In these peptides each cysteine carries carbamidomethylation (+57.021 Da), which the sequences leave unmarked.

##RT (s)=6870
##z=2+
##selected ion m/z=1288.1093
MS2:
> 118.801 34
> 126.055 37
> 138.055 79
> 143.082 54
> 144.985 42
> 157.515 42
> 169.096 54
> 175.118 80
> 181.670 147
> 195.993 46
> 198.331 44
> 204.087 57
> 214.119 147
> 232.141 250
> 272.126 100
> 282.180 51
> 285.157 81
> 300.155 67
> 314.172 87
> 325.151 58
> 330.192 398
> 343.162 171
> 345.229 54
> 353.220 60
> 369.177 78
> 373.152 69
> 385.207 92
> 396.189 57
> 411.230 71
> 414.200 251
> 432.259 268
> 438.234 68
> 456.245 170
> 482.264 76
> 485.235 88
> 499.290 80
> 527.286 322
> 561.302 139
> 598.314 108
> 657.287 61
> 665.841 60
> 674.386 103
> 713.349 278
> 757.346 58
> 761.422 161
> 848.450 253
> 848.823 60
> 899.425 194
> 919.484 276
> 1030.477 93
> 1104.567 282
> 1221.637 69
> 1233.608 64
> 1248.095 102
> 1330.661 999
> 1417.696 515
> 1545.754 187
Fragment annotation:
  143.082 b(2)
  175.118 y(1)
  214.119 b(3)
  232.141 y(2)
  272.126 int(AAE)
  285.157 b(4)
  300.155 int(LAD)
  314.172 int(AEL)
  343.162 int(AAAE)
  345.229 y(3)
  373.152 int(ADW)
  385.207 int(AAEL)
  396.189 b(5)-H2O
  414.200 b(5)
  432.259 y(4)
  499.290 a(6)
  527.286 b(6)
  561.302 y(5)
  598.314 b(7)
  665.841 y(13)^2+
  674.386 y(6)
  713.349 b(8)
  761.422 y(7)
  848.450 y(8)
  899.425 b(9)
  919.484 y(9)
  1030.477 b(10)
  1104.567 y(11)
  1233.608 y(12)
  1330.661 y(13)
  1417.696 y(14)
  1545.754 y(15)
Plausible peptides:
1) AAAAELADWMQSPEGQASSLESIGR (prob. 99%)
Chemical formula: C108H171N31O40S
Precursor mass error: +0.8 ppm
Explained intensity: 74%
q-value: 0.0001
Protein: Polyketide synthase Pks13 (pks13, I6X8D2)
Protein positions: 639-663
Species: Mycobacterium tuberculosis
Measured neutral mass: 2574.204 Da

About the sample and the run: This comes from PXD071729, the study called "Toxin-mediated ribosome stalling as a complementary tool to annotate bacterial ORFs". Species: Mycobacterium tuberculosis H37Rv. Digested with trypsin. The mass spectrometer was Orbitrap Eclipse.